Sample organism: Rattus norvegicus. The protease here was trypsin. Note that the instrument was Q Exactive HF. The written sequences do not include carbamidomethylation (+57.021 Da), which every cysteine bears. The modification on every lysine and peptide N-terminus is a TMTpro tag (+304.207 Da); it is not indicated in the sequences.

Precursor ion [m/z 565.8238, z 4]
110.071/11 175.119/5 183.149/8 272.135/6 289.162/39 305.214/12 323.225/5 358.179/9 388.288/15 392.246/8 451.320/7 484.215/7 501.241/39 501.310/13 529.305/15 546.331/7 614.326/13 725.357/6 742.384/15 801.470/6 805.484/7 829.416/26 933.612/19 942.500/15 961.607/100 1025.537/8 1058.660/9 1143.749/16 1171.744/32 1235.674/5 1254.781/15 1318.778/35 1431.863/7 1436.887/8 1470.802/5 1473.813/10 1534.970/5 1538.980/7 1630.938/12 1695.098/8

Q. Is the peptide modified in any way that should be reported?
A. Yes, list oxidation on M6.

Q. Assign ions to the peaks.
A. {"110.07": "imm H", "175.12": "y1", "272.14": "y2-NH3", "289.16": "y2", "305.21": "tag ion", "358.18": "PLM(ox) internal", "392.25": "b1", "484.22": "y4-NH3", "501.24": "y4", "501.31": "a2", "529.31": "b2", "614.33": "y5", "725.36": "y6-NH3", "742.38": "y6", "829.42": "y7", "933.61": "a3", "942.50": "y8", "961.61": "b3", "1025.54": "y9-CH4SO", "1058.66": "b4", "1143.75": "a5", "1171.74": "b5", "1235.67": "y11-CH4SO", "1254.78": "b6-CH4SO", "1318.78": "b6", "1431.86": "b7"}

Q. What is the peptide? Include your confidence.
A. SHKPLM(ox)LSQLPDNR (99%)

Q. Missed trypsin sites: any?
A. It has none.